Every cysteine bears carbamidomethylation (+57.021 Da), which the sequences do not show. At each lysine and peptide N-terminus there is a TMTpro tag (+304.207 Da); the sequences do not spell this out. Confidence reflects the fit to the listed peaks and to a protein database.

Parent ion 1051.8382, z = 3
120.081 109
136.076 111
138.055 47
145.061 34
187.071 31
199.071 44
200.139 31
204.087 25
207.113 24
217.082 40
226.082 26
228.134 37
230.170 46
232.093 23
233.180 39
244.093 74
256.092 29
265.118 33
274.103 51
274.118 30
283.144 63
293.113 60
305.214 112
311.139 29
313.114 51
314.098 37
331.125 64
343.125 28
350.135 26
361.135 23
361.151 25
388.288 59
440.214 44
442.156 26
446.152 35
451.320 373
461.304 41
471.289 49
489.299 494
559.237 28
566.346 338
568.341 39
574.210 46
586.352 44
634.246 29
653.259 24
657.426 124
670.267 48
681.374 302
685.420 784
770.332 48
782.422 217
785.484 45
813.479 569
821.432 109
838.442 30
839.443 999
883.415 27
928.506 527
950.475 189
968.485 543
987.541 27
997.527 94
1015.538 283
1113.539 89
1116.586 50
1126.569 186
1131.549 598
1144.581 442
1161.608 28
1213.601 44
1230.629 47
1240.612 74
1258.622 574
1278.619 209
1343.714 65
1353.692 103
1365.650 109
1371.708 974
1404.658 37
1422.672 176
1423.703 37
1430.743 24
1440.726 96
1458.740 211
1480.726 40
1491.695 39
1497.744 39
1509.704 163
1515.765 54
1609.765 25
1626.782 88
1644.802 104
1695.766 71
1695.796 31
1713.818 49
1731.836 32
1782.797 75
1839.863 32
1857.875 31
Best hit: PSPVQDSENLSGESGSFYEGTDDK (0.99)
Mods: only the fixed ones
Calculated monoisotopic mass: 3152.4919 Da
Precursor error: +0.3 ppm
Share of listed intensity explained: 93%
From protein: Microtubule-associated protein 2 (Map2, P15146)
Location: 883-906
Protein's organism: Rattus norvegicus
Precursor neutral mass: 3152.493 Da
Residues the ladder does not order: P1-S2
Peak labels:
839.443 y5
1371.708 b10
685.420 b4
1131.549 y7
1258.622 b9
813.479 b5
968.485 y6
928.506 b6
489.299 b2
1144.581 b8
451.320 y1
566.346 y2
681.374 y3
1015.538 b7
782.422 y4
1458.740 b11
1278.619 y8
950.475 y6-H2O
1126.569 b8-H2O
1422.672 y10
1509.704 y11
657.426 a4
305.214 tag ion
136.076 immonium Y
821.432 y5-H2O
120.081 immonium F
1365.650 y9
1644.802 b13
1353.692 b10-H2O
1440.726 b11-H2O
997.527 b7-H2O
1113.539 y7-H2O
1626.782 b13-H2O
1782.797 y14
1240.612 b9-H2O
244.093 int QD
1695.766 y13
1343.714 a10
331.125 int QDS
283.144 int FY-CO
293.113 int YE
1515.765 b12
274.103 int SGE
313.114 int QDS-H2O
1116.586 a8
1713.818 b14-H2O
471.289 b2-H2O
1230.629 a9
785.484 a5
199.071 int SE-H2O
440.214 int PVQD
586.352 b3
461.304 a2
217.082 int SE
1497.744 b12-H2O
1491.695 y11-H2O
568.341 b3-H2O
228.134 int VQ
1404.658 y10-H2O
446.152 int DSEN
145.061 int SG
265.118 int YE-CO
1731.836 b14
187.071 int GE
200.139 int VQ-CO
1857.875 b16-H2O
256.092 int SGE-H2O
311.139 int FY
987.541 a7
350.135 int YEG
1430.743 a11
232.093 int SGS
361.135 int SGES

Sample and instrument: Sampled organism(s): Rattus norvegicus. Conditions of this sample: material: hippocampus; time: aged (70 weeks old at start); tmt mix: ethanol gavage and water gavage rats; fraction: 10. Proteolysis: trypsin. Instrument of acquisition: Q Exactive HF.